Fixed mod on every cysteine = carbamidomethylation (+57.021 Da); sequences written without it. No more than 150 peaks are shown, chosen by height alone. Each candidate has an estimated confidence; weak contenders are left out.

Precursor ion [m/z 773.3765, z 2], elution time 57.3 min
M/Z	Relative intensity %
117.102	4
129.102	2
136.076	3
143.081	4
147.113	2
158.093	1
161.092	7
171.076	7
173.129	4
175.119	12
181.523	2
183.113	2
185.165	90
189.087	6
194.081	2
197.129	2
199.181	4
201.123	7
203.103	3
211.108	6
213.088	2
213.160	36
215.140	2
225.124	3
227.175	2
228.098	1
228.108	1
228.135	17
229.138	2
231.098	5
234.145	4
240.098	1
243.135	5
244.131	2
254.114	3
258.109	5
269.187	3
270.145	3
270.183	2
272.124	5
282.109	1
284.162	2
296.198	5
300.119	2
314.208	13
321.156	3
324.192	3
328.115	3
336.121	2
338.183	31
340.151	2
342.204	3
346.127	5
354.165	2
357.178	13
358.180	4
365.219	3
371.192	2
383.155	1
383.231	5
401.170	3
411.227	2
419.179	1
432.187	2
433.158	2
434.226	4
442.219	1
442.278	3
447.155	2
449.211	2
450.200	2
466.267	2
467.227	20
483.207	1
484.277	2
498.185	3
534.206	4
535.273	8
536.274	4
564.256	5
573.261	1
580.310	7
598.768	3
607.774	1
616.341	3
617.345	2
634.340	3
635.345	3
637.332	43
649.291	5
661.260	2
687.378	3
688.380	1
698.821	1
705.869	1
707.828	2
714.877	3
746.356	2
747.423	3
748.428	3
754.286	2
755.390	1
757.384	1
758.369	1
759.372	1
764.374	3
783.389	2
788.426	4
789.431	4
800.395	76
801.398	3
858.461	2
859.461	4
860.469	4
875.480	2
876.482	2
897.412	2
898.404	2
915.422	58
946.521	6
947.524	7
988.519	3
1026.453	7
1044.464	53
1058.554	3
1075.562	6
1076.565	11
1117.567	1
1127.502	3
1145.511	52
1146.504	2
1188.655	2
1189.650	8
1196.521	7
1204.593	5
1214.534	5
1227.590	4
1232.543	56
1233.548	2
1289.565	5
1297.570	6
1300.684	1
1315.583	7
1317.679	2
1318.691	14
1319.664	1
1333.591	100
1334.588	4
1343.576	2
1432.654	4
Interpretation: LVTSTEDYGIEYR
Reliability: 0.99
Theoretical neutral mass: 1544.7359 Da
Explained intensity: 71%
Bonds covered: 12 of 12
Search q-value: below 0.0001
Protein's organism: Pisum sativum
Order not fixed by the main ion series: none
Ions assigned: 136.076 -> immonium Y, 158.093 -> y1-NH3, 161.092 -> int. TS-CO, 171.076 -> int. TS-H2O, 173.129 -> int. VT-CO, 175.119 -> y1, 183.113 -> int. VT-H2O, 185.165 -> a2, 189.087 -> int. TS, 201.123 -> int. VT, 203.103 -> int. TE-CO, 213.088 -> int. TE-H2O, 213.160 -> b2, 215.140 -> int. IE-CO, 225.124 -> int. IE-H2O, 231.098 -> int. TE, 243.135 -> int. IE, 296.198 -> b3-H2O, 314.208 -> b3, 321.156 -> y2-NH3, 328.115 -> int. TED-H2O, 336.121 -> int. DYG, 338.183 -> y2, 346.127 -> int. TED, 383.231 -> b4-H2O, 419.179 -> int. TSTE, 433.158 -> int. STED, 449.211 -> y3-H2O, 450.200 -> y3-NH3, 467.227 -> y3, 484.277 -> b5-H2O, 564.256 -> y9-H2O++, 573.261 -> y9++, 580.310 -> y4, 607.774 -> y10-H2O++, 637.332 -> y5, 707.828 -> y12-H2O++, 746.356 -> b7, 764.374 -> precursor-H2O++, 800.395 -> y6, 801.398 -> y6 iso1, 897.412 -> y7-H2O, 898.404 -> y7-NH3, 915.422 -> y7, 1026.453 -> y8-H2O, 1044.464 -> y8, 1127.502 -> y9-H2O, 1145.511 -> y9, 1214.534 -> y10-H2O, 1232.543 -> y10, 1233.548 -> y10 iso1, 1315.583 -> y11-H2O, 1333.591 -> y11, 1334.588 -> y11 iso1, 1432.654 -> y12
Probable second peptide in the scan: VQEIEAQLVTAESK/2 at m/z 772.91, with 147.113 -> y1, 228.135 -> b2, 234.145 -> y2, 357.178 -> b3, 434.226 -> y4, 535.273 -> y5, 634.340 -> y6, 747.423 -> y7, 875.480 -> y8, 946.521 -> y9, 1075.562 -> y10, 1188.655 -> y11

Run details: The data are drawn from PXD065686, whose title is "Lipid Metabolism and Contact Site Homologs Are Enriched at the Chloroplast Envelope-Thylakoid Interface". The sample comes from Lathyrus oleraceus. Pea chloroplasts were lysed, and membranes were separated on discontinuous then continuous sucrose gradients. Fractions were TCA-precipitated, gel-loaded and digested in-gel with trypsin. Peptides were run by nano-LC-MS/MS on a CSH C18 column with an Orbitrap Eclipse and searched with Mascot. Sample conditions: material: chloroplast membrane fraction; extract: sucrose gradient membrane fraction, in-gel tryptic digest. Cleavage enzyme: trypsin. Note that the instrument was Orbitrap Eclipse.